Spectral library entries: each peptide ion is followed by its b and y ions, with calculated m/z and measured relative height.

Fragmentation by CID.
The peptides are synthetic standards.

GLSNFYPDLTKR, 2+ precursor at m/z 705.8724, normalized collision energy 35
303.214=1 y2,
365.216=1 y6^2,
372.188=2 b4,
404.262=5 y3,
446.748=3 y7^2,
517.346=17 y4,
519.256=10 b5,
520.282=5 y8^2,
577.304=15 y9^2,
620.820=50 y10^2,
632.373=4 y5,
677.362=4 y11^2,
682.320=13 b6,
729.425=100 y6,
892.489=68 y7,
894.399=4 b8,
1007.483=1 b9,
1039.557=16 y8,
1153.600=4 y9,
1236.626=2 b11,
1240.632=3 y10

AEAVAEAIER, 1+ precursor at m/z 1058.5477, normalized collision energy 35
371.193=3 b4,
417.246=2 y3,
442.230=5 b5,
488.283=31 y4,
571.272=7 b6,
617.325=2 y5,
642.309=11 b7,
688.362=7 y6,
755.393=6 b8,
787.431=4 y7,
858.468=100 y8,
884.436=3 b9,
987.511=1 y9

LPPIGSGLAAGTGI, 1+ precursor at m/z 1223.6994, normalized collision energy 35
421.281=2 b4,
478.302=2 b5,
489.267=2 y6,
565.334=3 b6,
602.351=1 y7,
622.356=17 b7,
659.372=2 y8,
735.440=46 b8,
746.404=8 y9,
803.426=24 y10,
806.477=69 b9,
877.514=100 b10,
916.510=10 y11,
934.536=35 b11,
1013.563=78 y12,
1035.583=51 b12,
1092.605=33 b13,
1110.615=75 y13

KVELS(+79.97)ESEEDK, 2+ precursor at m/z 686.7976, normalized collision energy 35
228.171=25 b2,
262.140=86 y2,
357.213=57 b3,
383.673=1 b6^2,
391.182=34 y3,
427.189=4 b7^2,
452.153=14 y7^2,
470.297=63 b4,
520.225=15 y4,
556.231=4 b9^2,
573.216=25 y9^2,
607.257=100 y5,
613.745=10 b10^2,
622.750=19 y10^2,
736.300=80 y6,
766.338=20 b6,
853.370=8 b7,
903.298=93 y7,
982.413=18 b8,
1016.382=46 y8,
1111.455=55 b9,
1226.482=52 b10,
1244.493=53 y10

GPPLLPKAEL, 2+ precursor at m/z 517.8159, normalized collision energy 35
155.081=6 b2,
252.134=5 b3,
261.145=2 y2,
332.182=3 y3,
365.218=17 b4,
440.779=29 y8^2,
452.269=25 b9^2,
460.277=7 y4,
478.302=87 b5,
489.305=4 y9^2,
557.329=100 y5,
575.355=2 b6,
670.413=28 y6,
703.450=1 b7,
774.487=4 b8,
783.497=11 y7,
880.550=70 y8,
903.530=17 b9

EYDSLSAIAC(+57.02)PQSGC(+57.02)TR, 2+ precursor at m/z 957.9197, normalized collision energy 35
436.197=2 y3,
493.219=5 y4,
580.251=9 y5,
608.256=3 b5,
610.779=2 y11^2,
654.295=4 y12^2,
695.288=3 b6,
708.309=2 y6,
710.837=1 y13^2,
754.353=4 y14^2,
766.325=11 b7,
805.362=85 y7,
811.867=5 y15^2,
879.409=24 b8,
893.398=7 y16^2,
950.447=1 b9,
965.393=58 y8,
1036.430=100 y9,
1110.477=25 b10,
1149.514=37 y10,
1207.530=4 b11,
1220.551=14 y11,
1307.583=24 y12,
1335.589=4 b12,
1420.667=1 y13,
1422.621=3 b13,
1479.642=1 b14,
1639.673=1 b15,
1740.720=3 b16

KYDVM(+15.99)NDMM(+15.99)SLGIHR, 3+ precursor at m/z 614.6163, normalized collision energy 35
241.645=3 y4^2,
292.166=3 b2,
298.187=6 y5^2,
312.178=14 y2,
341.703=6 y6^2,
407.193=9 b3,
415.221=11 y7^2,
425.262=11 y3,
441.687=14 b7^2,
480.741=20 y8^2,
482.283=100 y4,
506.261=11 b4,
507.207=9 b8^2,
538.255=3 y9^2,
580.725=11 b9^2,
595.367=31 y5,
624.241=3 b10^2,
653.296=9 b5,
668.794=14 y11^2,
680.783=6 b11^2,
682.399=54 y6,
709.293=9 b12^2,
718.328=14 y12^2,
765.836=9 b13^2,
767.339=9 b6,
775.842=14 y13^2,
829.435=26 y7,
834.365=20 b14^2,
857.373=71 y14^2,
882.366=31 b7,
960.475=6 y8,
1013.407=20 b8,
1160.442=3 b9,
1247.474=3 b10

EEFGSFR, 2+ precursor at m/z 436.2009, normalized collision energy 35
175.119=10 y1,
259.092=8 b2,
307.158=100 y5^2,
322.187=70 y2,
406.161=3 b3,
409.219=30 y3,
466.241=73 y4,
613.309=43 y5,
742.352=2 y6

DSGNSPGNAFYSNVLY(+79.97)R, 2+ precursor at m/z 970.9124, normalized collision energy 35
374.131=3 b4,
418.149=19 y2,
461.163=14 b5,
531.233=32 y3,
558.215=2 b6,
571.258=3 y8^2,
606.776=3 y9^2,
615.237=3 b7,
630.301=12 y4,
663.798=6 y10^2,
692.308=6 y11^2,
729.280=8 b8,
740.835=100 y12^2,
744.344=23 y5,
784.351=35 y13^2,
800.317=19 b9,
831.376=55 y6,
841.372=14 y14^2,
869.883=17 y15^2,
913.399=26 y16^2,
947.385=26 b10,
994.439=59 y7,
1110.449=14 b11,
1141.508=58 y8,
1197.481=12 b12,
1212.545=28 y9,
1311.524=8 b13,
1326.588=6 y10,
1383.609=9 y11,
1410.592=14 b14,
1480.662=75 y12,
1523.676=8 b15,
1567.694=5 y13,
1681.737=3 y14,
1766.706=8 b16

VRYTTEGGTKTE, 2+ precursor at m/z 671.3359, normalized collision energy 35
249.108=7 y2,
256.177=4 b2,
377.203=6 y3,
419.240=2 b3,
478.251=2 y4,
483.238=1 b9^2,
520.288=7 b4,
535.272=3 y5,
547.285=8 b10^2,
592.294=15 y6,
597.809=100 b11^2,
621.336=6 b5,
621.802=3 y11^2,
721.336=2 y7,
750.378=33 b6,
807.400=11 b7,
822.384=3 y8,
864.421=18 b8,
923.432=2 y9,
965.469=51 b9,
1086.495=5 y10,
1093.564=41 b10

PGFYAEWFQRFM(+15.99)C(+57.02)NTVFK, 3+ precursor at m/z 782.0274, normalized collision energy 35
294.181=5 y2,
302.150=11 b3,
393.250=1 y3,
465.213=7 b4,
494.297=2 y4,
536.250=9 b5,
608.340=1 y5,
609.792=13 y9^2,
641.804=11 b10^2,
665.293=14 b6,
673.821=8 y10^2,
715.338=8 b11^2,
747.355=32 y11^2,
768.371=5 y6,
840.395=53 y12^2,
851.372=8 b7,
868.871=2 b13^2,
904.916=61 y13^2,
915.406=4 y7,
925.893=3 b14^2,
940.435=100 y14^2,
976.416=7 b15^2,
998.441=5 b8,
1021.966=88 y15^2,
1025.951=6 b16^2,
1062.475=4 y8,
1095.500=59 y16^2,
1099.485=4 b17^2,
1124.011=70 y17^2,
1126.499=5 b9

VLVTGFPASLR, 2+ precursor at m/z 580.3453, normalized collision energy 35
213.160=31 b2,
288.203=2 y2,
312.228=23 b3,
375.235=3 y3,
413.276=24 b4,
424.735=1 y8^2,
446.272=3 y4,
470.297=19 b5,
474.269=61 y9^2,
530.811=5 y10^2,
543.325=75 y5,
617.366=42 b6,
690.393=36 y6,
714.419=1 b7,
747.415=73 y7,
785.456=2 b8,
848.462=100 y8,
872.488=1 b9,
947.531=69 y9,
985.572=2 b10

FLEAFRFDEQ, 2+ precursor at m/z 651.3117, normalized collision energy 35
261.160=35 b2,
390.202=18 b3,
391.146=12 y3,
461.239=29 b4,
513.756=18 b8^2,
521.235=18 y8^2,
538.214=53 y4,
577.777=35 y9^2,
578.277=35 b9^2,
608.308=29 b5,
694.315=41 y5,
764.409=24 b6,
841.384=53 y6,
911.477=24 b7,
912.421=65 y7,
1026.504=53 b8,
1041.464=100 y8,
1155.547=47 b9